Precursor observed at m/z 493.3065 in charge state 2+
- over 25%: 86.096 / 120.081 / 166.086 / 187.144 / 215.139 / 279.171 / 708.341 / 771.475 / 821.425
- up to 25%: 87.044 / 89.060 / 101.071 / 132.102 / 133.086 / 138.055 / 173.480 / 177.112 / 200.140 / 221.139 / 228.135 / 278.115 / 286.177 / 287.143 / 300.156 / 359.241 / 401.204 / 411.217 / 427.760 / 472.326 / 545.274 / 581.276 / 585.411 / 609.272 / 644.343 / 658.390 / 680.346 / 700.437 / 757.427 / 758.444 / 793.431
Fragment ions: no assignments
Peptide: none found
Observed mass: 984.598 Da

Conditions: Source organism: Homo sapiens. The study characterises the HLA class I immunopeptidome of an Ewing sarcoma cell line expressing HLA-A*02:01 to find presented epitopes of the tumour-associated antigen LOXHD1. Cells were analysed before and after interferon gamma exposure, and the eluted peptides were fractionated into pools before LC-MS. Recorded for this sample: run type: fraction series; strain: SK-N-MC expressing HLA-A*02:01; material: cells; health: Ewing sarcoma; treatment: interferon gamma; dose: 100 IU/mL; time: 24 h; extract: HLA class I peptides (bb7.2 immunoprecipitation); fraction: 1. Keep in mind that nobody digested this sample with a protease before measuring it. MS/MS on Orbitrap Fusion, fragmentation by HCD.